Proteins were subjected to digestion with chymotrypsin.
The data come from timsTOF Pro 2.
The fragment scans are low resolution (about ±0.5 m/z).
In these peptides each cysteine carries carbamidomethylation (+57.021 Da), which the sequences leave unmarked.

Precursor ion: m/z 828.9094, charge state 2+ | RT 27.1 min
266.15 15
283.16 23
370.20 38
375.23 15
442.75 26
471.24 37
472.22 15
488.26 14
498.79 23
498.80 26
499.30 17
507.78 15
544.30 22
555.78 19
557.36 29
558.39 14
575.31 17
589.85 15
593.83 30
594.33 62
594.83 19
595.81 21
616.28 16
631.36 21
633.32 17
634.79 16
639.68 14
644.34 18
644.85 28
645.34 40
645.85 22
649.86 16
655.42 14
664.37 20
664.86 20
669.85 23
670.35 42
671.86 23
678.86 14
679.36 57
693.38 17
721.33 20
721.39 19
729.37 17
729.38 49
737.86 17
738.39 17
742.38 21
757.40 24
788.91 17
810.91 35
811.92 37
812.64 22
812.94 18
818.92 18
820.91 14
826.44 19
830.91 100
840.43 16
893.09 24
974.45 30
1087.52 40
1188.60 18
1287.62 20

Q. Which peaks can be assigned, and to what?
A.
y2 283.16
y3 370.20
y4 471.24
y4 13C 472.22
b5 557.36
b5 13C 558.39
b10 2+ 593.83
b8 974.45
b9 1087.52
b11 1287.62

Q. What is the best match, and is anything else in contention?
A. RLVTSPCCIVTSTY, 0.99

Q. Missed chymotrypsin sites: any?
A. n = 1; after L2.